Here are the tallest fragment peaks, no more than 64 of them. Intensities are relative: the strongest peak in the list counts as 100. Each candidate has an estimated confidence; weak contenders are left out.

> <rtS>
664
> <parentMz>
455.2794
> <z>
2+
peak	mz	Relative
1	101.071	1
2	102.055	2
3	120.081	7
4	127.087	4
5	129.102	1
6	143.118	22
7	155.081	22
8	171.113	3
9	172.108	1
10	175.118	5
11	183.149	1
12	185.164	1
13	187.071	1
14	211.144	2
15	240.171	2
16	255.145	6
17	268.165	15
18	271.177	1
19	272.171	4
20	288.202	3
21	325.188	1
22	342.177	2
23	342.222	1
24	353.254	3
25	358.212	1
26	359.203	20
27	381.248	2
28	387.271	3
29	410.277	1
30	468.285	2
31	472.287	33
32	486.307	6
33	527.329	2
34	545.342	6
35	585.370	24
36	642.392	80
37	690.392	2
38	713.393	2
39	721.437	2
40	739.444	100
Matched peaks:
175.118,y(1)+
272.171,y(2)+
359.203,y(3)+
472.287,y(4)+
585.370,y(5)+
642.392,y(6)+
739.444,y(7)+
171.113,b(2)+
268.165,b(3)+
325.188,b(4)+
255.145,y(2)-NH3+
342.177,y(3)-NH3+
721.437,y(7)-H2O+
143.118,a(2)+
240.171,a(3)+
127.087,internal PG-CO
155.081,internal PG
183.149,internal LP-CO
211.144,internal LP
381.248,internal LPGL
Interpretation: GLPGLLSPR
Probability: 99%
Other possibilities: none
Modifications: none; Molecular formula: C41H72N12O11; Monoisotopic mass: 908.5444 Da; Precursor mass error: -0.1 ppm; Share of listed intensity explained: 88%; Bonds covered: 7 of 8; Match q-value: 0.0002; Observed mass: 908.544 Da
Probable second peptide in the scan: KPLFFGEGTVLR (3+), giving y(2)+ 288.202, y(3)+ 387.271, b(4)+ 486.307, y(5)+ 545.342, b(6)+ 690.392

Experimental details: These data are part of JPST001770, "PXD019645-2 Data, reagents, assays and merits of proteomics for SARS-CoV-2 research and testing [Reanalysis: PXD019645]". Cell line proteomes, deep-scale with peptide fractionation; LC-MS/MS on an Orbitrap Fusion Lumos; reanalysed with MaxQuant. Protease for the digest: trypsin. The measurements were made on Orbitrap Fusion Lumos.